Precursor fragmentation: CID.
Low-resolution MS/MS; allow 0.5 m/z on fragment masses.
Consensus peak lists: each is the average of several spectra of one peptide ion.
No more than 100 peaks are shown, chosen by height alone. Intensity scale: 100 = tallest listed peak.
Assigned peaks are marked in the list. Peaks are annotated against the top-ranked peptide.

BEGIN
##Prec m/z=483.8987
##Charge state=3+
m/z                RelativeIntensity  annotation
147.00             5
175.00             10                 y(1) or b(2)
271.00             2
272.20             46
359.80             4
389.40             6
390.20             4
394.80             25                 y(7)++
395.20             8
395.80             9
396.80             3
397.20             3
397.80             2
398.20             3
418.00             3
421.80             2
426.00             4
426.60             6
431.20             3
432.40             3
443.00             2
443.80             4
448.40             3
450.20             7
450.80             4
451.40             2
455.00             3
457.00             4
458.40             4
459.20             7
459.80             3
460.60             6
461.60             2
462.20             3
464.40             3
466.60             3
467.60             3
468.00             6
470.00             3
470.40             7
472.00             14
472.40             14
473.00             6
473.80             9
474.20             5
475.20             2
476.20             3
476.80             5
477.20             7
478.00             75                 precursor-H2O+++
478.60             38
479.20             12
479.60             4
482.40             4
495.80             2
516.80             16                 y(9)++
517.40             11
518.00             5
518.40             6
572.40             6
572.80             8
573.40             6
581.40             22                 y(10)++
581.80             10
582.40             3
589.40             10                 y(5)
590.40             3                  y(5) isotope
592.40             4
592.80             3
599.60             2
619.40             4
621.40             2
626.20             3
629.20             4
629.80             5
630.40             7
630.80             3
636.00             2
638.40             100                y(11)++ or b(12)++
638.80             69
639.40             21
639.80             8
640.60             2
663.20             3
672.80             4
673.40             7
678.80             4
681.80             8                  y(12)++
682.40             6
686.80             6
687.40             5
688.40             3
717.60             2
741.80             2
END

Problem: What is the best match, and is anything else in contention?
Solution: SSNEDEAKAETIR - very high, 99%